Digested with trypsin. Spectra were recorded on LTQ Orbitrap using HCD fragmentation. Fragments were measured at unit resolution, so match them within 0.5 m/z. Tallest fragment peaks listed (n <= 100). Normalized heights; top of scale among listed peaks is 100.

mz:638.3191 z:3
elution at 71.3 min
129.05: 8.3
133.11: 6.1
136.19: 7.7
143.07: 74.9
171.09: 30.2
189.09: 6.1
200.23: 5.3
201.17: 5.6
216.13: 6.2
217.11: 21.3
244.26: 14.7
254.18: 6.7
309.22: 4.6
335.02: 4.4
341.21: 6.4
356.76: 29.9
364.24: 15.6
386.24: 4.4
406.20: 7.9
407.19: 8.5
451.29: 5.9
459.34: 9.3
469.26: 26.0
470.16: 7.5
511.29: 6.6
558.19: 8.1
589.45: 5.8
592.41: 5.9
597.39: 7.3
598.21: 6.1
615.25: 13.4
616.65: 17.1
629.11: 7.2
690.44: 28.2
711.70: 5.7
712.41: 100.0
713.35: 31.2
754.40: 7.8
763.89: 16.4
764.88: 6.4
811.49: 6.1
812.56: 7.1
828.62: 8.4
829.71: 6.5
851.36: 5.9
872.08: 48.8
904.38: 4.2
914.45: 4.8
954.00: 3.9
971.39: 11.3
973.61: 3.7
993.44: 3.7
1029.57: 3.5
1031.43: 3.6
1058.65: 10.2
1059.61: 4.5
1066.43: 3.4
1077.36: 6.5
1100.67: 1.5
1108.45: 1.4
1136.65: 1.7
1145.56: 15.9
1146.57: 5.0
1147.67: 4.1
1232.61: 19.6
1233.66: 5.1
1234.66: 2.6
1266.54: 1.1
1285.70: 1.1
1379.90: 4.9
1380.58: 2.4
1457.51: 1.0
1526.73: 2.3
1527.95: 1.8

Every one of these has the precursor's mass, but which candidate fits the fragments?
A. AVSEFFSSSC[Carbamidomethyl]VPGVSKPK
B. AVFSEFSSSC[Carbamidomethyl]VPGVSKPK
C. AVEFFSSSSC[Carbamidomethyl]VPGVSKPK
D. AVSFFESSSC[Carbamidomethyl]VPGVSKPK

Candidate A, AVSEFFSSSC[Carbamidomethyl]VPGVSKPK.

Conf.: 0.99
Fragment matches: y2+ 244.26, y4+ 459.34, y5+ 558.19, y6+ 615.25, y7+ 712.41, y7++ 356.76, y8+ 811.49, y9+ 971.39, y10+ 1058.65, y11+ 1145.56, y12+ 1232.61, y12++ 616.65, y13++ 690.44, y14+ 1526.73, y14++ 763.89, y15++ 828.62, y16++ 872.08, b2+ 171.09, y1-H2O+ 129.05, y6-H2O+ 597.39, b11-H2O++ 592.41, a2+ 143.07, y7+ isotope 713.35, y10+ isotope 1059.61, y11+ isotope 1146.57, y12+ isotope 1233.66